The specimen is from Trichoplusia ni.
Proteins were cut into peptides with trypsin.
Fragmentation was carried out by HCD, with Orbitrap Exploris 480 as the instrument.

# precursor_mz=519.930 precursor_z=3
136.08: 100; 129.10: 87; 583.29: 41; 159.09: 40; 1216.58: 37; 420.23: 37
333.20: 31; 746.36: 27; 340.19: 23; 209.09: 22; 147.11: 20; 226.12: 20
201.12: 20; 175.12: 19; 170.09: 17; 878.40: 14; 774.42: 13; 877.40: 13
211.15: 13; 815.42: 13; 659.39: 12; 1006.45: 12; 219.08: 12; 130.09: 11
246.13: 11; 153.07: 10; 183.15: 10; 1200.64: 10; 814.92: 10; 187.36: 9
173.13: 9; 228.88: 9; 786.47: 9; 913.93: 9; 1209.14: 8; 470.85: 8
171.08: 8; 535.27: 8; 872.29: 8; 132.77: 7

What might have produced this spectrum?
VNKPLEMYYSWK
Confidence: 99%
Other contenders: none close

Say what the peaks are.
129.10 is y1-H2O; 130.09 is y1-NH3; 136.08 is Imm-Y; 147.11 is y1; 159.09 is Imm-W; 183.15 is int PL-CO; 211.15 is int PL; 333.20 is y2; 340.19 is int PLE; 420.23 is y3; 583.29 is y4; 746.36 is y5; 877.40 is y6; 878.40 is y6 13C; 1216.58 is y9

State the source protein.
RING-type E3 ubiquitin transferase (LOC113494849, A0A7E5VLG4), residues 363 to 374.

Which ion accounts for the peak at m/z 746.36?
For m/z 746.36, the assignment is y5: the last 5 residues (YYSWK), charge 1+.

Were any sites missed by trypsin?
None were missed.